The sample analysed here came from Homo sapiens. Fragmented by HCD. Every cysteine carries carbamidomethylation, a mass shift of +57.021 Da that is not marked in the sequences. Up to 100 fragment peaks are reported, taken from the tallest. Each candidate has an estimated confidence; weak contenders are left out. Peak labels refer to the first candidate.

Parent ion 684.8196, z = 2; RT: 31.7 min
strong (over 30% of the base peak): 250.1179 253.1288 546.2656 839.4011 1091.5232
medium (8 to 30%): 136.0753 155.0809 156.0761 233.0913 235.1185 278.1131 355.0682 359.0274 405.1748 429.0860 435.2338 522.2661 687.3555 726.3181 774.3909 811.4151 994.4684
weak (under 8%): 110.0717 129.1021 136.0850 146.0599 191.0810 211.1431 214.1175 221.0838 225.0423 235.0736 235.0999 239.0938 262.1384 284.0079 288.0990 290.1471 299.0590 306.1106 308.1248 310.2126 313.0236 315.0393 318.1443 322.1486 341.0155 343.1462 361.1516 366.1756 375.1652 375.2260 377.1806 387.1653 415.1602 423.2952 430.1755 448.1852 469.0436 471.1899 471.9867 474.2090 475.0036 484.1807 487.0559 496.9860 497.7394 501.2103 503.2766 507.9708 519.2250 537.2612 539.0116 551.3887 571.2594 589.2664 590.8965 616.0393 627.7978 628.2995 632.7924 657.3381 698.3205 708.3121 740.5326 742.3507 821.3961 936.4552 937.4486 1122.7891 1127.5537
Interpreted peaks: [(156.0761, "y1"), (253.1288, "y2"), (503.2766, "y4"), (687.3555, "y6"), (774.3909, "y7"), (937.4486, "y8"), (994.4684, "y9"), (497.7394, "y9^2"), (1091.5232, "y10"), (546.2656, "y10^2"), (627.7978, "y11^2"), (278.1131, "b2"), (375.1652, "b3"), (235.1185, "y2-H2O"), (537.2612, "y10-H2O^2"), (415.1602, "b4-NH3"), (250.1179, "a2"), (155.0809, "PG internal"), (211.1431, "IP internal"), (308.1248, "GYS internal"), (318.1443, "YPG internal"), (322.1486, "PSH internal"), (405.1748, "PGYS internal"), (435.2338, "PSHI internal"), (110.0717, "Imm-H"), (136.0753, "Imm-Y"), (628.2995, "y11^2 isotope")]
Best candidate: NYPGYSPSHIPH (confidence 0.99)
Theoretical neutral mass: 1367.6258 Da | Precursor error: -0.9 ppm | Cleavages seen: 9 of 11 | Protein match: A disintegrin and metalloproteinase with thrombospondin motifs 18 (ADAMTS18, Q8TE60) | Neutral mass: 1367.625 Da